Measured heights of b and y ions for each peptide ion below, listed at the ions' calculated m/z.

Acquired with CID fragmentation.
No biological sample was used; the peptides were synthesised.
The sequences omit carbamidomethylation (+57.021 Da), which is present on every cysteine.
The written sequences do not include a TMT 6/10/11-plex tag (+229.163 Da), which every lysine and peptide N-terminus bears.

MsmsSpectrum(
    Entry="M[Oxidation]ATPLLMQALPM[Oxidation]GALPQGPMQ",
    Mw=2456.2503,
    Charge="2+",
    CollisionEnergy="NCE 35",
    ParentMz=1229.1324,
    mz=np.array([432.191,549.290,646.343,657.302,759.427,770.387,841.424,872.511,898.445,1003.552,1131.610,1142.533,1202.647,1255.617,1315.732,1326.654,1454.713,1559.820,1585.754,1687.878,1698.838,1800.962,1908.974]),
    intensity=np.array([4.0,2.0,1.0,56.0,2.0,13.0,1.0,5.0,2.0,6.0,6.0,99.0,12.0,9.0,100.0,4.0,4.0,3.0,3.0,9.0,2.0,53.0,2.0]),
    ann=["y4","b3","b4","y6","b5","y7","y8","b6","y9","b7","b8","y11","b9","y12","b10","y13","y14","b12","y15","b14","y16","b15","y18"]
)

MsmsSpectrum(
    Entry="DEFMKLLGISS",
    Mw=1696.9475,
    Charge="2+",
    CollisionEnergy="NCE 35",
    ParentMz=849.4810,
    mz=np.array([345.197,474.240,555.307,589.356,611.849,612.865,621.308,668.391,696.902,752.349,753.444,796.960,946.613,1077.654,1109.607,1222.691,1224.722,1335.775,1353.765,1392.796]),
    intensity=np.array([7.0,7.0,22.0,2.0,30.0,14.0,4.0,62.0,75.0,7.0,100.0,37.0,4.0,4.0,5.0,4.0,6.0,3.0,6.0,1.0]),
    ann=["b1","b2","b5++","y6","b6++","y9++","b3","b7++","b8++","b4","b9++","b10++","y7","y8","b5","b6","y9","b7","y10","b8"]
)

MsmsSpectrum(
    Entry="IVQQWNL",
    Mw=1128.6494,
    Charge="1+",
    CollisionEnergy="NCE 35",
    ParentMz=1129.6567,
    mz=np.array([343.254,442.323,560.283,570.381,688.341,698.440,787.410,884.519,998.562]),
    intensity=np.array([9.0,24.0,1.0,40.0,2.0,80.0,4.0,79.0,100.0]),
    ann=["b1","b2","y4","b3","y5","b4","y6","b5","b6"]
)

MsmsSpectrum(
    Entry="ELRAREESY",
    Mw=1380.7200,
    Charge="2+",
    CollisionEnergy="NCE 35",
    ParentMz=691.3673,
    mz=np.array([269.113,350.221,359.213,398.156,428.272,455.723,472.297,492.793,512.265,527.198,557.314,600.830,628.398,683.299,699.435,754.337,855.536,910.438,1023.522]),
    intensity=np.array([5.0,3.0,40.0,4.0,81.0,6.0,10.0,64.0,80.0,13.0,100.0,96.0,17.0,90.0,3.0,21.0,3.0,4.0,38.0]),
    ann=["y2","b4++","b1","y3","b5++","y7++","b2","b6++","y8++","y4","b7++","b8++","b3","y5","b4","y6","b5","y7","y8"]
)

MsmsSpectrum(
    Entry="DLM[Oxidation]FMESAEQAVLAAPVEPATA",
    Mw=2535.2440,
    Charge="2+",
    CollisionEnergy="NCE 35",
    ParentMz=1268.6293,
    mz=np.array([359.193,488.235,684.356,755.393,826.430,939.515,1012.468,1038.583,1099.500,1237.679,1299.580,1366.721,1427.638,1498.676,1597.744,1653.833,1710.828,1781.865,1784.874,1852.902]),
    intensity=np.array([4.0,3.0,92.0,88.0,26.0,36.0,2.0,7.0,2.0,5.0,2.0,1.0,2.0,6.0,36.0,3.0,33.0,100.0,1.0,98.0]),
    ann=["y4","y5","y7","y8","y9","y10","b6","y11","b7","y13","b9","y14","b10","b11","b12","y17","b13","b14","y18","b15"]
)

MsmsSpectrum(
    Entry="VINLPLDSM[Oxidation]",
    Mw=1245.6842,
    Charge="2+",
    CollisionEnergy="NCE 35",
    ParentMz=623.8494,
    mz=np.array([253.085,329.239,368.112,442.323,481.196,556.366,578.249,669.450,691.333,766.502,805.376,879.586,918.460,994.613,1081.646]),
    intensity=np.array([14.0,2.0,16.0,9.0,1.0,10.0,85.0,100.0,5.0,2.0,6.0,43.0,2.0,32.0,19.0]),
    ann=["y2","b1","y3","b2","y4","b3","y5","b4","y6","b5","y7","b6","y8","b7","b8"]
)

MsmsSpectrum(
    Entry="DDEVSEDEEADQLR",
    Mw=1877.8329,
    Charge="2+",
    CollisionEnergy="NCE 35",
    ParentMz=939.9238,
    mz=np.array([288.203,345.197,416.262,460.224,531.289,589.267,602.326,688.335,731.368,775.367,860.411,904.410,975.438,1019.437,1104.480,1148.479,1191.512,1277.522,1290.581,1348.559,1419.623,1463.586,1534.650,1591.645,1704.729]),
    intensity=np.array([1.0,15.0,64.0,58.0,4.0,41.0,30.0,38.0,22.0,10.0,89.0,28.0,22.0,100.0,10.0,28.0,41.0,37.0,27.0,12.0,52.0,87.0,23.0,10.0,13.0]),
    ann=["y2","b1","y3","b2","y4","b3","y5","b4","y6","b5","y7","b6","y8","b7","y9","b8","y10","b9","y11","b10","y12","b11","y13","b12","b13"]
)

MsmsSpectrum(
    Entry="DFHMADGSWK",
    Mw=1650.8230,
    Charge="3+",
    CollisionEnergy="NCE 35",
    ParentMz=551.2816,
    mz=np.array([315.166,345.197,353.708,376.276,380.686,411.221,416.205,446.740,473.718,492.266,502.229,512.260,562.355,629.324,638.785,649.387,654.324,706.409,760.365,821.435,831.402,892.473,946.429,1003.451,1023.513,1090.483]),
    intensity=np.array([51.0,18.0,1.0,56.0,49.0,1.0,58.0,2.0,100.0,13.0,49.0,9.0,57.0,60.0,11.0,27.0,14.0,41.0,6.0,39.0,2.0,19.0,4.0,2.0,3.0,1.0]),
    ann=["b3++","b1","y4++","y1","b4++","y5++","b5++","y6++","b6++","b2","b7++","y7++","y2","b3","b9++","y3","y9++","y4","b4","y5","b5","y6","b6","b7","y7","b8"]
)

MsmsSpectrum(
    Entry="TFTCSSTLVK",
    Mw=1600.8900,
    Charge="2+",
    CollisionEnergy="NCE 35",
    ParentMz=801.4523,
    mz=np.array([331.218,376.276,432.274,475.344,478.286,512.289,562.813,579.334,588.428,636.347,689.476,739.365,776.508,826.397,863.540,913.429,1014.476,1023.571,1124.618,1127.560,1226.629,1271.687]),
    intensity=np.array([20.0,100.0,1.1,49.5,17.9,2.1,36.8,21.1,24.2,9.5,18.9,20.0,23.2,8.4,31.6,12.6,23.2,30.5,29.5,36.8,56.8,34.7]),
    ann=["b1","y1","y6++","y2","b2","y7++","y8++","b3","y3","y9++","y4","b4","y5","b5","y6","b6","b7","y7","y8","b8","b9","y9"]
)

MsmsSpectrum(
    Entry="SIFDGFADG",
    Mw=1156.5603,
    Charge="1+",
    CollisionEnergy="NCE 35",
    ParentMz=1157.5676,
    mz=np.array([430.286,577.355,692.382,749.403,841.373,896.472,967.509,1082.536]),
    intensity=np.array([7.0,9.0,100.0,9.0,6.0,29.0,26.0,92.0]),
    ann=["b2","b3","b4","b5","y8","b6","b7","b8"]
)

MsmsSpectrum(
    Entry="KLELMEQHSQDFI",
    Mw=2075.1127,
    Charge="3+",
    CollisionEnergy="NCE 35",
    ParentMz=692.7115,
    mz=np.array([279.170,415.281,471.823,522.256,537.343,567.748,587.428,601.865,665.894,734.423,777.939,899.482,973.016]),
    intensity=np.array([7.1,21.4,7.1,35.7,21.4,7.1,7.1,78.6,100.0,78.6,42.9,35.7,14.3]),
    ann=["y2","b3++","b4++","y4","b5++","y9++","b1","b6++","b7++","b8++","b9++","b11++","b12++"]
)

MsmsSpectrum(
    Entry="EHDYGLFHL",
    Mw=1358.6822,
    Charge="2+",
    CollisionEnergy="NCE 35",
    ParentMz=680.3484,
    mz=np.array([269.161,359.213,387.685,416.229,472.737,496.272,529.313,546.272,586.335,611.299,614.801,749.398,774.362,831.383,864.425,944.468,1001.484,1091.536]),
    intensity=np.array([22.0,5.0,1.0,22.0,21.0,4.0,2.0,14.0,7.0,67.0,89.0,43.0,8.0,8.0,3.0,43.0,4.0,100.0]),
    ann=["y2","b1","b4++","y3","b6++","b2","y4","b7++","y5","b3","b8++","y6","b4","b5","y7","b6","y8","b7"]
)

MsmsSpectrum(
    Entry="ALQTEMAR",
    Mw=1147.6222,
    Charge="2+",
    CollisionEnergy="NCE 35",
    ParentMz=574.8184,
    mz=np.array([175.119,246.156,253.623,301.207,304.147,368.176,377.197,414.291,506.239,542.350,607.287,643.398,735.345,772.440,848.429,903.481,974.518]),
    intensity=np.array([18.0,3.0,1.0,19.0,8.0,1.0,63.0,17.0,5.0,33.0,11.0,15.0,18.0,100.0,34.0,39.0,42.0]),
    ann=["y1","y2","y4++","b1","y5++","y6++","y3","b2","y4","b3","y5","b4","y6","b5","y7","b6","b7"]
)

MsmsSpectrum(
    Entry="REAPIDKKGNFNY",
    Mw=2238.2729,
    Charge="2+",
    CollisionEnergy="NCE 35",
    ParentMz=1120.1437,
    mz=np.array([386.271,515.314,586.351,664.890,796.488,813.519,842.030,899.051,911.515,971.515,972.585,1029.607,1268.773,1328.773,1443.800,1653.937,1724.974,1854.016]),
    intensity=np.array([2.0,3.0,2.0,2.0,4.0,9.0,4.0,8.0,100.0,3.0,5.0,29.0,2.0,71.0,3.0,3.0,3.0,2.0]),
    ann=["b1","b2","b3","y7++","b5","b8++","b9++","b10++","b6","y6","b11++","b12++","b7","y7","y8","y10","y11","y12"]
)